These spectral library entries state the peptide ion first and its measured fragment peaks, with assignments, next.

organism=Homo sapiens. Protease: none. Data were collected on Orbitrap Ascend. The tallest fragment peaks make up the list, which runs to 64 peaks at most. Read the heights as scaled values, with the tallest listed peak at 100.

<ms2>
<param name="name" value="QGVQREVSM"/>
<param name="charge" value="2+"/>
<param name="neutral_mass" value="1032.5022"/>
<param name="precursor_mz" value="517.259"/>
<mz>110.07 129.10 132.10 133.03 136.08 150.06 168.08 186.09 191.09 197.13 201.12 237.09 240.13 242.15 243.13 268.13 285.16 286.15 354.18 357.22 376.21 396.19 399.22 467.76 468.25 485.28 507.80 552.29 621.30 653.33 677.40 680.35 681.33 690.38 698.36 731.35 732.34 749.36 752.41 756.28 757.27 762.39 769.43 773.31 774.29 779.42 780.40 787.45 793.39 796.28 797.43 839.44 848.43 866.45 867.43 884.34 884.46 901.50 904.47 905.45 962.51 997.48 1015.50 1032.59</mz>
<int>2 3 2 3 2 8 2 2 1 1 1 17 1 1 2 2 3 2 1 1 1 2 1 3 1 1 2 5 6 2 2 6 14 2 4 1 1 9 12 4 3 2 8 2 1 7 22 1 2 1 9 1 8 8 12 1 16 1 2 10 6 4 100 19</int>
<annotation>"" "" "" "" "" "y1" "b2-H2O" "b2" "" "" "" "y2" "" "" "" "b3-NH3" "b3" "internal RE" "" "" "" "b4-NH3" "b7++" "" "" "" "" "b5-NH3" "y5" "" "" "b6-H2O" "b6-NH3" "" "b6" "y6-H2O" "y6-NH3" "y6" "" "" "" "" "a7" "" "" "b7-H2O" "b7-NH3" "" "" "" "b7" "" "y7" "b8-H2O" "b8-NH3" "" "b8" "" "" "y8" "" "" "" ""</annotation>
</ms2>
Confidence: 99%

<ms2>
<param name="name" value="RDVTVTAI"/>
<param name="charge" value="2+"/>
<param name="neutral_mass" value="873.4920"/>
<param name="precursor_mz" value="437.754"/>
<mz>120.08 129.10 132.10 145.10 157.13 159.08 173.09 173.13 180.14 183.11 184.07 201.09 201.12 203.10 203.14 216.13 223.14 228.16 231.10 236.14 241.15 272.14 279.13 284.16 297.18 304.19 313.69 318.68 333.21 336.69 341.18 349.20 371.20 377.15 378.17 395.16 395.19 428.23 432.28 444.26 454.24 472.25 499.30 527.29 542.29 542.79 543.32 543.37 545.37 571.32 611.31 627.35 628.34 637.34 644.37 644.44 654.36 658.41 671.38 672.37 699.38 715.41 725.40 743.41</mz>
<int>2 3 20 7 5 2 6 2 1 4 1 2 2 6 20 2 30 1 5 2 5 2 2 1 39 1 3 1 2 2 2 4 5 3 2 3 1 3 2 1 5 31 2 3 1 2 18 1 2 35 2 1 18 1 13 2 100 1 6 51 10 40 4 69</int>
<annotation>"" "" "y1" "internal TA-CO" "" "" "internal TA" "internal VT-CO" "" "internal VT-H2O" "" "" "internal VT" "" "y2" "" "" "" "" "" "" "b2" "" "" "" "y3" "" "" "" "b6++" "" "" "b3" "" "" "" "" "" "" "a4" "b4-H2O" "b4" "" "" "" "" "a5" "" "" "b5" "" "" "" "" "a6" "" "b6-H2O" "" "" "b6" "" "a7" "b7-H2O" "b7"</annotation>
</ms2>
Confidence: 98%

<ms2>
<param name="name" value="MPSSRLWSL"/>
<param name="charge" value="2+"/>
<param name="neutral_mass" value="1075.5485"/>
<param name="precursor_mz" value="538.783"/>
<mz>111.04 120.08 129.10 130.07 132.10 133.09 136.08 150.06 155.07 157.13 159.09 177.11 181.10 182.08 201.11 201.12 215.14 217.13 219.13 221.10 229.16 239.15 243.14 277.12 281.05 281.14 299.14 327.20 415.72 456.16 456.70 465.30 486.70 492.32 495.75 498.25 500.46 510.36 514.78 520.74 565.09 611.43 685.44 722.36 727.39 733.30 734.40 761.44 830.44 832.53 835.44 847.48 848.46 858.44 876.40 892.52 945.52 969.71 982.63 1076.55 1076.65 1076.73 1095.72 1226.81</mz>
<int>2 9 2 3 3 9 8 2 3 3 2 3 3 3 2 8 5 4 5 3 2 2 2 4 4 7 2 3 2 2 2 6 2 2 2 2 2 4 2 2 3 2 3 3 3 3 4 5 2 8 4 3 20 5 2 9 100 2 14 9 17 25 12 15</int>
<annotation>"" "" "" "" "y1" "" "" "" "" "" "imm(W)" "" "" "" "a2" "y2-H2O" "" "" "y2" "" "" "" "" "" "" "" "" "" "" "" "" "" "" "" "" "" "" "" "" "" "" "" "" "" "internal PSSRLW" "" "" "y6" "a7" "" "" "" "y7" "b7" "" "" "y8" "" "" "" "" "" "" ""</annotation>
</ms2>
Confidence: 99%

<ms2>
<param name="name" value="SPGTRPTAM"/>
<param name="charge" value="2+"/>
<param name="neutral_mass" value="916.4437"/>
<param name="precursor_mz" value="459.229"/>
<mz>127.09 129.10 133.03 150.06 155.08 157.10 171.11 173.13 185.09 191.10 199.11 201.12 203.10 221.08 221.10 224.10 225.04 234.15 240.13 255.21 275.18 281.05 313.15 315.18 330.69 332.18 334.68 347.23 350.19 351.68 358.70 370.22 379.22 384.22 393.22 408.72 419.20 450.22 499.26 562.32 575.30 584.31 605.30 659.37 661.36 662.36 676.35 681.37 686.36 697.36 698.38 715.35 716.40 718.39 732.46 733.37 740.40 768.40 812.41 815.44 817.45 830.43 831.42 916.50</mz>
<int>3 6 3 10 3 22 9 13 8 2 5 6 2 3 3 3 2 3 2 10 3 3 2 3 3 2 4 3 3 2 4 3 7 3 2 12 4 3 4 5 3 6 3 19 11 5 12 15 6 4 4 4 46 66 4 95 6 14 15 100 21 84 3 14</int>
<annotation>"" "" "" "y1" "" "a2" "" "" "b2" "" "" "" "" "" "y2" "b3-H2O" "" "" "" "" "" "" "" "internal GTR" "" "" "" "" "" "" "" "" "" "" "" "" "y4" "p-H2O++" "b5" "" "y5" "" "" "" "" "" "y6" "" "" "b7" "" "y7-H2O" "" "" "" "y7" "a8" "b8" "y8-H2O" "" "" "y8" "" ""</annotation>
</ms2>
Confidence: 99%